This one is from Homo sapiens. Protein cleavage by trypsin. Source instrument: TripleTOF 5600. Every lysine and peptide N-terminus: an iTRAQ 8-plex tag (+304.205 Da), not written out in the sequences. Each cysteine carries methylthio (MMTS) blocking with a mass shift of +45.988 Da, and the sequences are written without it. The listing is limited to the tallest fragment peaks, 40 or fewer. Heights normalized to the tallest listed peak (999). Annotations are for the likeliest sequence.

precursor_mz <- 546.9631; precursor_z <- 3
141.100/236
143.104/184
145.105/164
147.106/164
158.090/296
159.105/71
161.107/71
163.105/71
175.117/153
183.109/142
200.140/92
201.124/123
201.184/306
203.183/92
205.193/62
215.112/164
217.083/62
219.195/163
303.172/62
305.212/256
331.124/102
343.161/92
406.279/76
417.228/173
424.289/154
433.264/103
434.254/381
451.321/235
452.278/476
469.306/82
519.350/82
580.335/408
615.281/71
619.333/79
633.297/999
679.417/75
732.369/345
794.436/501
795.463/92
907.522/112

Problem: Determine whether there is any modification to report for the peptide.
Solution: Nope.

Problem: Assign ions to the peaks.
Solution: y1 = 175.12 | y3 = 303.17 | y4 = 417.23 | y6 = 633.30 | y7 = 732.37 | b1 = 452.28 | b2 = 580.34 | b3 = 679.42 | b4 = 794.44 | b5 = 907.52 | y1-NH3 = 158.09 | y2-NH3 = 215.11 | y6-H2O = 615.28 | a1 = 424.29 | internal SE = 217.08 | internal SEN = 331.12 | internal QVD = 343.16 | tag ion = 305.21

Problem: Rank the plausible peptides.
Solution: FQVDLVSENAGR - 0.99

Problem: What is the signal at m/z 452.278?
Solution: The signal at m/z 452.278 is annotated b1: the first residue (F), charge 1+.